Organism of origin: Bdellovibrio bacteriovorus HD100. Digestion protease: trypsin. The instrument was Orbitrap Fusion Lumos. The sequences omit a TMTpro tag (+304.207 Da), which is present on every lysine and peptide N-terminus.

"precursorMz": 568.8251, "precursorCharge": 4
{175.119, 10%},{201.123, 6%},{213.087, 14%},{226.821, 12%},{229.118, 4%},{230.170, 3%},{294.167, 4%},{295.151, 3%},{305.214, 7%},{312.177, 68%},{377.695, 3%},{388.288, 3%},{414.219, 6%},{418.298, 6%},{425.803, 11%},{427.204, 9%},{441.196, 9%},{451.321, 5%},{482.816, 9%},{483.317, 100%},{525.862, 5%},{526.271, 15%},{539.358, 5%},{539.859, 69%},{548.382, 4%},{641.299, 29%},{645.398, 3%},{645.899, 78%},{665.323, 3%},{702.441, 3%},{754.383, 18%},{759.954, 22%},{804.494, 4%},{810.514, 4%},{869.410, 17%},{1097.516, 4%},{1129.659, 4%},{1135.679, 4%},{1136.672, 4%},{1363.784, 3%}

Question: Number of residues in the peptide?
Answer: Peptide length = 14 residues.

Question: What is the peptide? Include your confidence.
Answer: LKDLPDIDLDVDHR
Reliability: confident, 99%

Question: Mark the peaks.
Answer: 483.317 is b3^2 | 645.899 is b6^2 | 539.859 is b4^2 | 312.177 is y2 | 641.299 is y5 | 759.954 is b8^2 | 754.383 is y6 | 869.410 is y7 | 526.271 is y4 | 213.087 is internal PD | 425.803 is b2^2 | 175.119 is y1 | 441.196 is internal DLPD | 427.204 is y3 | 305.214 is tag ion | 201.123 is internal DL-CO | 418.298 is b1 | 229.118 is internal DL | 1097.516 is y9 | 294.167 is y2-H2O | 702.441 is b7^2 | 295.151 is y2-NH3 | 377.695 is y6^2

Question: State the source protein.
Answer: Putative exonuclease (Bd3140, Q6MIL5), residues 638 to 651.

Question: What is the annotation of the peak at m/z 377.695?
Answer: The m/z 377.695 peak is y6^2, meaning the last 6 residues (LDVDHR), charge 2+.